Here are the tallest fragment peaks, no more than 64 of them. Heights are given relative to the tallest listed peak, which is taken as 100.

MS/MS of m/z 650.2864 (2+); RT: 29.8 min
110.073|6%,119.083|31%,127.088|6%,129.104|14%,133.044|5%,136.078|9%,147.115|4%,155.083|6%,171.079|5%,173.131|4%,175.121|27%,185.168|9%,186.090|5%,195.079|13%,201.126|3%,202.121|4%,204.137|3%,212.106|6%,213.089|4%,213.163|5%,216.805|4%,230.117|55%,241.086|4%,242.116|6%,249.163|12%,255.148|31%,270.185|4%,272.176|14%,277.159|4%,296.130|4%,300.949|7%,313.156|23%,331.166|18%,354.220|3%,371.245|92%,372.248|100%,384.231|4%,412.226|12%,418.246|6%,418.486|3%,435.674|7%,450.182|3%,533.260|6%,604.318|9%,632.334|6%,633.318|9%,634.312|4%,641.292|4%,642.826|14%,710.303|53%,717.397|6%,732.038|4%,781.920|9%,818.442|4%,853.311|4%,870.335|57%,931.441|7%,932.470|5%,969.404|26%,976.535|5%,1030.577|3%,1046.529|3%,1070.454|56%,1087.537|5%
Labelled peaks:
| m/z | ion |
|---|---|
| 175.121 | y1 |
| 450.182 | y3 |
| 710.303 | y5 |
| 870.335 | y6 |
| 435.674 | y6^2+ |
| 969.404 | y7 |
| 1070.454 | y8 |
| 230.117 | b2 |
| 331.166 | b3 |
| 853.311 | y6-17 |
| 212.106 | b2-18 |
| 213.089 | b2-17 |
| 313.156 | b3-18 |
| 412.226 | b4-18 |
| 202.121 | a2 |
| 173.131 | int. TV-28 |
| 201.126 | int. TV |
| 133.044 | immonium C(cam) |
| 136.078 | immonium Y |
Leading candidate: TQTVC(+57.02)PYC(+57.02)DR, firm
Theoretical neutral mass: 1298.5384 Da | Precursor error: +15.3 ppm | Bond coverage: 6 of 9 | Protein: Glutaredoxin (BTBSAS_140013, A0A1D2K7X3) | Position in protein: 9-18 | Taxon: Brochothrix thermosphacta | Observed mass: 1298.558 Da | Order not fixed by the main ion series: T1-Q2, P6-Y7, C8-D9

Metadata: Cleaved with trypsin. Instrument: Q Exactive HF-X, HCD.